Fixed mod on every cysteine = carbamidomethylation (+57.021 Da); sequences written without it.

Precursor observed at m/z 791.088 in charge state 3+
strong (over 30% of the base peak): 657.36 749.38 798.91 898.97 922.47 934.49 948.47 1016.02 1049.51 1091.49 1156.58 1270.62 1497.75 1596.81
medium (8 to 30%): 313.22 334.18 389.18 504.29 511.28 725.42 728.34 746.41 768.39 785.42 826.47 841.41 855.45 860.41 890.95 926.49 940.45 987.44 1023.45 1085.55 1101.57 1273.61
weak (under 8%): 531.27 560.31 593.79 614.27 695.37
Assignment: AVGLYASIVNINAYHQPGVEAGK
Confidence: high
Theoretical neutral mass: 2370.2332 Da
Backbone bonds with an ion: 13 of 22
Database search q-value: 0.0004
Neutral mass: 2370.242 Da
Order not fixed by the main ion series: A1-L4, N10-I11, G18-K23
Assigned peaks: [(334.18, "internal GLY"), (504.29, "b5"), (560.31, "y6"), (657.36, "y7"), (749.38, "y14^2+"), (768.39, "y8-NH3"), (785.42, "y8"), (798.91, "y15^2+"), (855.45, "y16^2+"), (898.97, "y17^2+"), (922.47, "y9"), (934.49, "y18^2+"), (1016.02, "y19^2+"), (1085.55, "y10"), (1156.58, "y11"), (1270.62, "y12"), (1497.75, "y14"), (1596.81, "y15")]

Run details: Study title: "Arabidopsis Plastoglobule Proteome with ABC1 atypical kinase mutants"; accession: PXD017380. Sampled organism(s): Arabidopsis thaliana. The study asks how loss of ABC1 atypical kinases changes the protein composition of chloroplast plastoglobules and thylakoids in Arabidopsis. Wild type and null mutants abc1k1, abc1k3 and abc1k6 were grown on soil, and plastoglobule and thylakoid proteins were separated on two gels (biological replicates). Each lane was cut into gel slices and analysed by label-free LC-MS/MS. Conditions of this sample: strain: Col-0; time: 2.5 weeks growth; medium: soil, 16 hour photoperiod. Digestion: trypsin. Recorded on Q Exactive.